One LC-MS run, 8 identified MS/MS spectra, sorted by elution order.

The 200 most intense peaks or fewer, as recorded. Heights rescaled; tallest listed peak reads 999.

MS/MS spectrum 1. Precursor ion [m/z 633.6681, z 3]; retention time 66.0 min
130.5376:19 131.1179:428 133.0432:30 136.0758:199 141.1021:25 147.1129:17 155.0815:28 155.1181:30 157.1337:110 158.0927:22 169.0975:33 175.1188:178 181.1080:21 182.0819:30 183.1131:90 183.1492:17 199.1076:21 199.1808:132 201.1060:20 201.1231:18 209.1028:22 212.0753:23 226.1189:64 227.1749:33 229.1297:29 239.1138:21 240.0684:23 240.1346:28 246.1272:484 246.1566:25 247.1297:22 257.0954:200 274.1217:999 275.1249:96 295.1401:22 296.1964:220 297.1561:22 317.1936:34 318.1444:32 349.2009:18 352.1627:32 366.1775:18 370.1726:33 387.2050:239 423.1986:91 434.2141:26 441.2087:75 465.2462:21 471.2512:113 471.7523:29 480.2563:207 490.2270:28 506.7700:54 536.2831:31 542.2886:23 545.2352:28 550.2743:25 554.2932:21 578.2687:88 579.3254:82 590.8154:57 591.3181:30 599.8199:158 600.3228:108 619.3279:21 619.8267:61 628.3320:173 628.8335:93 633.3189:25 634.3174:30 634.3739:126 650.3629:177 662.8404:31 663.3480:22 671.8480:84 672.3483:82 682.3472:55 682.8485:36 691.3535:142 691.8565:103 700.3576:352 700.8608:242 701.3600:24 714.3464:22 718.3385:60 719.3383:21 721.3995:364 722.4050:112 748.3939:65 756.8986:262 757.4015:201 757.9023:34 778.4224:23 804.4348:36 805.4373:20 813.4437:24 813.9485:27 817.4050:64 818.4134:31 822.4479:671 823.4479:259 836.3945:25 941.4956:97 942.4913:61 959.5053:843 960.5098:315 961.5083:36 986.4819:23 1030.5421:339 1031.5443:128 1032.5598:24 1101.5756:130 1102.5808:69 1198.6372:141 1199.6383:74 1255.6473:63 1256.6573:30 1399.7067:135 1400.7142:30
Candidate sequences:
#1 LC[Carbamidomethyl]IIGSGPAAHTAAVYAAR (prob. 0.99)
Share of listed intensity explained: 79%
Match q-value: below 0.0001
Observed mass: 1897.982 Da
Explained peaks:
- Imm-C(cam), 133.0432
- Imm-Y, 136.0758
- int. PA-28, 141.1021
- int. GP, 155.0815
- y1-17, 158.0927
- int. PA, 169.0975
- y1, 175.1188
- int. AH-28, 181.1080
- int. II-28, 199.1808
- int. AH, 209.1028
- int. GPA, 226.1189
- int. II, 227.1749
- y2-17, 229.1297
- int. HT, 239.1138
- int. PAA, 240.1346
- a2, 246.1272
- y2, 246.1566
- a2 iso1, 247.1297
- b2, 274.1217
- b2 iso1, 275.1249
- int. GPAA, 297.1561
- y3, 317.1936
- b3, 387.2050
- y9-18^2+, 471.2512
- y9-18^2+ iso1, 471.7523
- y4, 480.2563
- y10-18^2+, 506.7700
- y11-18^2+, 542.2886
- y5, 579.3254
- y12-18^2+, 590.8154
- y12-18^2+ iso1, 591.3181
- y12^2+, 599.8199
- y12^2+ iso1, 600.3228
- y13-18^2+, 619.3279
- y13^2+, 628.3320
- y13^2+ iso1, 628.8335
- y6, 650.3629
- y14-18^2+, 662.8404
- y14-18^2+ iso1, 663.3480
- y14^2+, 671.8480
- y14^2+ iso1, 672.3483
- y15-18^2+, 691.3535
- y15-18^2+ iso1, 691.8565
- y15^2+, 700.3576
- y15^2+ iso1, 700.8608
- y15^2+ iso2, 701.3600
- y7, 721.3995
- y7 iso1, 722.4050
- y16^2+, 756.8986
- y16^2+ iso1, 757.4015
- y16^2+ iso2, 757.9023
- y8-18, 804.4348
- y8-18 iso1, 805.4373
- y17^2+, 813.4437
- y17^2+ iso1, 813.9485
- y8, 822.4479
- y8 iso1, 823.4479
- y9-18, 941.4956
- y9-18 iso1, 942.4913
- y9, 959.5053
- y9 iso1, 960.5098
- y9 iso2, 961.5083
- y10, 1030.5421
- y10 iso1, 1031.5443
- y11, 1101.5756
- y11 iso1, 1102.5808
- y12, 1198.6372
- y12 iso1, 1199.6383
- y13, 1255.6473
- y13 iso1, 1256.6573
- y15, 1399.7067
- y15 iso1, 1400.7142

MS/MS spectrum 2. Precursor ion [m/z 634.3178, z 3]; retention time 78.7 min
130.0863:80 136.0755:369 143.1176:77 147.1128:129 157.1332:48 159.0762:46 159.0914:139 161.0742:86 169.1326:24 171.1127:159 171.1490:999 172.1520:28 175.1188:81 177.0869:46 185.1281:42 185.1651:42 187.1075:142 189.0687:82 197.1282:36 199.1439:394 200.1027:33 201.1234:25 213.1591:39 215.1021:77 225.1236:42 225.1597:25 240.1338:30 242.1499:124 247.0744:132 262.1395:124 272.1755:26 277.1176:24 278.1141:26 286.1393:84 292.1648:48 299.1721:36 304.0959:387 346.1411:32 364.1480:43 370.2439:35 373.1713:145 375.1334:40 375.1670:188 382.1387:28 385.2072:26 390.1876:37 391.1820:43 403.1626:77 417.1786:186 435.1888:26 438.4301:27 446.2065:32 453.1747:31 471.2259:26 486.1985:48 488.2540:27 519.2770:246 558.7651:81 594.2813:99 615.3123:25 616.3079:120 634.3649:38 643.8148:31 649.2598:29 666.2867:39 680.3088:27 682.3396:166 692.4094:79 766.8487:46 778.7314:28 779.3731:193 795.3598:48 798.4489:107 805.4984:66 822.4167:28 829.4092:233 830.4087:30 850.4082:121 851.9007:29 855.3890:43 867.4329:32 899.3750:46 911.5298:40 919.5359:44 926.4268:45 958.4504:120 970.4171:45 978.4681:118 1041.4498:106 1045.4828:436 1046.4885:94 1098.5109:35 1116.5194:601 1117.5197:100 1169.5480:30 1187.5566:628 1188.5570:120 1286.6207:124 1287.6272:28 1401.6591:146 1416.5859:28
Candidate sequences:
#1 VVIGMDVAASEFYKEDK (prob. 0.99)
Share of listed intensity explained: 75%
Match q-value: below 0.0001
Observed mass: 1899.932 Da
Explained peaks:
- y1-17, 130.0863
- Imm-Y, 136.0755
- int. IG-28, 143.1176
- y1, 147.1128
- int. AS, 159.0762
- int. GM-28, 161.0742
- int. IG, 171.1127
- a2, 171.1490
- a2 iso1, 172.1520
- int. VI-28, 185.1651
- int. DV-28, 187.1075
- int. GM, 189.0687
- b2, 199.1439
- int. VI, 213.1591
- int. DV, 215.1021
- int. VAA, 242.1499
- int. MD, 247.0744
- y2, 262.1395
- int. EF, 277.1176
- int. DVA, 286.1393
- int. YK, 292.1648
- int. GMD, 304.0959
- int. MDV, 346.1411
- int. SEF, 364.1480
- y3-18, 373.1713
- y3, 391.1820
- int. GMDV, 403.1626
- int. IGMD, 417.1786
- int. ASEF, 435.1888
- y4, 519.2770
- y9^2+, 558.7651
- y10^2+, 594.2813
- b6, 615.3123
- y11^2+, 643.8148
- y5, 682.3396
- y13^2+, 766.8487
- y14^2+, 795.3598
- y6, 829.4092
- y6 iso1, 830.4087
- y15^2+, 851.9007
- y7, 958.4504
- y8, 1045.4828
- y8 iso1, 1046.4885
- y9-18, 1098.5109
- y9, 1116.5194
- y9 iso1, 1117.5197
- y10-18, 1169.5480
- y10, 1187.5566
- y10 iso1, 1188.5570
- y11, 1286.6207
- y11 iso1, 1287.6272
- y12, 1401.6591

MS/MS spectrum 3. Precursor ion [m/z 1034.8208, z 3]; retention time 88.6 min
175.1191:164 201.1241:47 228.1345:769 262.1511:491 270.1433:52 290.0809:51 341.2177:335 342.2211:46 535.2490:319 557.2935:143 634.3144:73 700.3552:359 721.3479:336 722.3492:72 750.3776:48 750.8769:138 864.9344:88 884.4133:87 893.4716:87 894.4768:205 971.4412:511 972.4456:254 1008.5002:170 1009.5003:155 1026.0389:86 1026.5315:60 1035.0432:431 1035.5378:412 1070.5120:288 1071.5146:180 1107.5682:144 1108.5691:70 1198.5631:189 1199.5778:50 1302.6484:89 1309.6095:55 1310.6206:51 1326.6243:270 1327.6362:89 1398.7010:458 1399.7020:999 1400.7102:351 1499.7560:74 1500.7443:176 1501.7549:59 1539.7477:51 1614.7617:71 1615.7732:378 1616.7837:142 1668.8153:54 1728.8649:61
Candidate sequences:
#1 ISSVNAMSALC[Carbamidomethyl]EATGANVQQVSYSVGTDSR (prob. 0.90)
Share of listed intensity explained: 35%
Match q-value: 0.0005
Observed mass: 3101.441 Da
Explained peaks:
- y1, 175.1191
- b2, 201.1241
- y2, 262.1511
- b3-18, 270.1433
- y5, 535.2490
- y6, 634.3144
- y7, 721.3479
- y7 iso1, 722.3492
- y8, 884.4133
- y9, 971.4412
- y9 iso1, 972.4456
- y10, 1070.5120
- y10 iso1, 1071.5146
- y11, 1198.5631
- y12-17, 1309.6095
- y12-17 iso1, 1310.6206
- y12, 1326.6243
- y12 iso1, 1327.6362
- y14, 1539.7477
Further peaks fit a co-eluting peptide: INIIDTPGHVDFTLEVER [z=2] - b2 228.1345, b3 341.2177, y7 893.4716, y8 1008.5002, y9 1107.5682, y12 1398.7010, y13 1499.7560

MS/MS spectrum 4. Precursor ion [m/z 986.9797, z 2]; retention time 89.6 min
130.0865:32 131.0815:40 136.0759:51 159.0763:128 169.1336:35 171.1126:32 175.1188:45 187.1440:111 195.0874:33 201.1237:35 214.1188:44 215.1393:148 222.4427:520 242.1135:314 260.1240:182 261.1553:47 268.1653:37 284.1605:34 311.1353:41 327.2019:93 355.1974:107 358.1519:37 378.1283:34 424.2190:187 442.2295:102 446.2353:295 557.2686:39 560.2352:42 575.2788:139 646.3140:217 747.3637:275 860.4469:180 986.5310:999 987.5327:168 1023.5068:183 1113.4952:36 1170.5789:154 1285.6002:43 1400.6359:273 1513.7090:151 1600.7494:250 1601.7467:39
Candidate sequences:
#1 SATISIDDFYLTAEGQNK (prob. 0.99)
Share of listed intensity explained: 60%
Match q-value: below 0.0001
Observed mass: 1971.945 Da
Explained peaks:
- y1-17, 130.0865
- a2, 131.0815
- Imm-Y, 136.0759
- b2, 159.0763
- int. TI-28, 187.1440
- int. IS, 201.1237
- int. TI, 215.1393
- b3-18, 242.1135
- b3, 260.1240
- y2, 261.1553
- b4-18, 355.1974
- int. DDF, 378.1283
- b5-18, 442.2295
- y4, 446.2353
- y5-18, 557.2686
- y5, 575.2788
- y6, 646.3140
- y7, 747.3637
- y8, 860.4469
- y9, 1023.5068
- y10, 1170.5789
- y11, 1285.6002
- y12, 1400.6359
- y13, 1513.7090
- y14, 1600.7494
- y14 iso1, 1601.7467

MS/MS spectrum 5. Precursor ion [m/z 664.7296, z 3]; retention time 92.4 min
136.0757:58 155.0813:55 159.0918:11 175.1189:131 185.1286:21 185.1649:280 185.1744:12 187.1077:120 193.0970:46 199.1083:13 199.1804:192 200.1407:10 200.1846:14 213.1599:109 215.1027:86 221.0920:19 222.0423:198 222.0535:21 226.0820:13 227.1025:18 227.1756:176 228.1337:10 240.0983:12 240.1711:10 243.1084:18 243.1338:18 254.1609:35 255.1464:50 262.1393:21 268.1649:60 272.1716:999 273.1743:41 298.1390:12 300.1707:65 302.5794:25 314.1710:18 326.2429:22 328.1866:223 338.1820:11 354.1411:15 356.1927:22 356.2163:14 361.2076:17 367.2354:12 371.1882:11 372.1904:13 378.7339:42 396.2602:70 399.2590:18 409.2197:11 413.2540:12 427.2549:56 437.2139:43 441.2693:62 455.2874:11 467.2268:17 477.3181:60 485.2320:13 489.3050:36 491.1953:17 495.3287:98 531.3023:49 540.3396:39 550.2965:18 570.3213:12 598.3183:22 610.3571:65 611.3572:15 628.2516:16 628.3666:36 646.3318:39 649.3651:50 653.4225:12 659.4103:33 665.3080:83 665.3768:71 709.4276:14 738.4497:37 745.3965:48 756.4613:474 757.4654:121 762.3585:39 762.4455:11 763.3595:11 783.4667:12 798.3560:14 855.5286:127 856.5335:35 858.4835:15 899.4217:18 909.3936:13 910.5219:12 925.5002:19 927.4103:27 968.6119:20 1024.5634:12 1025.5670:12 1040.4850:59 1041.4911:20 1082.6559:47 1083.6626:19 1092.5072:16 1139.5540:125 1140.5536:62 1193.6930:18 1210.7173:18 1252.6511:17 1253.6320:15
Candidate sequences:
#1 IVDVLLEQNIVPGIKVDK (prob. 0.99)
Share of listed intensity explained: 39%
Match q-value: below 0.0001
Observed mass: 1991.167 Da
Explained peaks:
- a2, 185.1649
- b2, 213.1599
- y2, 262.1393
- int. PGI, 268.1649
- int. VDV, 314.1710
- int. VLL, 326.2429
- b3, 328.1866
- int. QNI, 356.1927
- int. LLE, 356.2163
- y3, 361.2076
- int. IVPG, 367.2354
- y7^2+, 378.7339
- int. PGIK, 396.2602
- a4, 399.2590
- b4, 427.2549
- int. DVLL, 441.2693
- int. VLLE, 455.2874
- int. LEQN, 485.2320
- y4, 489.3050
- int. PGIKV, 495.3287
- b5, 540.3396
- int. PGIKVD, 610.3571
- int. PGIKVD iso1, 611.3572
- b6, 653.4225
- y6, 659.4103
- y7-18, 738.4497
- y7, 756.4613
- y7 iso1, 757.4654
- y14^2+, 783.4667
- y8, 855.5286
- y8 iso1, 856.5335
- b8, 910.5219
- y9, 968.6119
- b9, 1024.5634
- b9 iso1, 1025.5670
- y10, 1082.6559
- y10 iso1, 1083.6626
- y11-17, 1193.6930
- y11, 1210.7173

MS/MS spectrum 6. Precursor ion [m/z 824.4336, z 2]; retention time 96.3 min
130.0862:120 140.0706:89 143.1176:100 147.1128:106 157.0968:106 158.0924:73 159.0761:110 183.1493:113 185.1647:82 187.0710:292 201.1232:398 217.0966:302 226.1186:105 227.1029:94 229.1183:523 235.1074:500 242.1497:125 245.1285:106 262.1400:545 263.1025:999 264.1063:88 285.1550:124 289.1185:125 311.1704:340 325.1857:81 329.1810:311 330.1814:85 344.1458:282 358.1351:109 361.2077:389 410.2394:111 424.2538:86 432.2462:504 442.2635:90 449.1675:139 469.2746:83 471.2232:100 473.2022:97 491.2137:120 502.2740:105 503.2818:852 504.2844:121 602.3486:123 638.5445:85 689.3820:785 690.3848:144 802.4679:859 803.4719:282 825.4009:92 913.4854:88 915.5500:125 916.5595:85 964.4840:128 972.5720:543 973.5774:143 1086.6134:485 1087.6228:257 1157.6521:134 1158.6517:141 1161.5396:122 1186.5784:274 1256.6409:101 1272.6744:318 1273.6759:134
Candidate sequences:
#1 FDIDANGILSVAAVDK (prob. 0.99)
Share of listed intensity explained: 77%
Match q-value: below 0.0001
Observed mass: 1646.853 Da
Explained peaks:
- y1-17, 130.0862
- y1, 147.1128
- int. DA-28, 159.0761
- int. DA, 187.0710
- int. LS, 201.1232
- int. DI, 229.1183
- a2, 235.1074
- int. VAA, 242.1497
- y2, 262.1400
- b2, 263.1025
- b2 iso1, 264.1063
- int. NGI, 285.1550
- int. SVAA, 329.1810
- int. SVAA iso1, 330.1814
- int. DID, 344.1458
- int. DANG, 358.1351
- y3, 361.2077
- y4, 432.2462
- b4-18, 473.2022
- b4, 491.2137
- y5, 503.2818
- y5 iso1, 504.2844
- y6, 602.3486
- y7, 689.3820
- y7 iso1, 690.3848
- y8, 802.4679
- y8 iso1, 803.4719
- y9, 915.5500
- y9 iso1, 916.5595
- y10, 972.5720
- y10 iso1, 973.5774
- y11, 1086.6134
- y11 iso1, 1087.6228
- y12, 1157.6521
- y12 iso1, 1158.6517
- y13, 1272.6744
- y13 iso1, 1273.6759

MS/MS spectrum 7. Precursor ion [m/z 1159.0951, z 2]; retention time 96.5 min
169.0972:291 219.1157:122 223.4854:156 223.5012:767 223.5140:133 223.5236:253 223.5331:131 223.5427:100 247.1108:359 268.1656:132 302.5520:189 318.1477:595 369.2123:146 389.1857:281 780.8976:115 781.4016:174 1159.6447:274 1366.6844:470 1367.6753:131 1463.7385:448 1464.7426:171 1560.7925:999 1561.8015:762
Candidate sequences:
#1 M[Oxidation]VAAPAVTPPPPSLDFETSVFK (prob. 0.90)
Share of listed intensity explained: 70%
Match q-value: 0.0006
Observed mass: 2316.176 Da
Explained peaks:
- int. AP, 169.0972
- a2, 219.1157
- b2, 247.1108
- int. PAV, 268.1656
- b3, 318.1477
- int. PAVT, 369.2123
- b4, 389.1857
- y14^2+, 780.8976
- y14^2+ iso1, 781.4016
- y12, 1366.6844
- y13, 1463.7385
- y13 iso1, 1464.7426
- y14, 1560.7925
- y14 iso1, 1561.8015

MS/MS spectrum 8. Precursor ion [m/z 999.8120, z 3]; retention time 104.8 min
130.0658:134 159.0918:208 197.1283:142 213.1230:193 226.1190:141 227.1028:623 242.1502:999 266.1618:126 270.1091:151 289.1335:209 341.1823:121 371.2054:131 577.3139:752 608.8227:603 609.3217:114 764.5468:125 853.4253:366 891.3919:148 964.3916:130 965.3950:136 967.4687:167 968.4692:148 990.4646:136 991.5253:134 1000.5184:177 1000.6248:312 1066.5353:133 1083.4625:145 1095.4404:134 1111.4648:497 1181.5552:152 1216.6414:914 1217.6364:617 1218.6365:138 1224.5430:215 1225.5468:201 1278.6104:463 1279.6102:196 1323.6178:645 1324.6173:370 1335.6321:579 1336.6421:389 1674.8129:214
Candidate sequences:
#1 WFDTNYHFIVPELGPDVNFTYASHK (prob. 0.90)
Share of listed intensity explained: 46%
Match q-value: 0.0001
Observed mass: 2996.414 Da
Explained peaks:
- Imm-W, 159.0918
- y2-18, 266.1618
- int. GPD, 270.1091
- y3, 371.2054
- y7, 853.4253
- b7, 964.3916
- b7 iso1, 965.3950
- y8, 967.4687
- y8 iso1, 968.4692
- y9, 1066.5353
- a8, 1083.4625
- b8, 1111.4648
- y10, 1181.5552
- b9, 1224.5430
- b9 iso1, 1225.5468
- y11, 1278.6104
- y11 iso1, 1279.6102
- b10, 1323.6178
- b10 iso1, 1324.6173
- y12, 1335.6321
- y12 iso1, 1336.6421
- y15, 1674.8129

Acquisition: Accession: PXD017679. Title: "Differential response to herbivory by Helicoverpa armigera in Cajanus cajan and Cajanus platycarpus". Taxonomy: Cajanus cajan. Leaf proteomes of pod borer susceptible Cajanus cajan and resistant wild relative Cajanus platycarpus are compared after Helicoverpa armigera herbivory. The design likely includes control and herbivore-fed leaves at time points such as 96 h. The sample: material: leaf. Peptides were generated by digestion with trypsin. MS used: Q Exactive HF.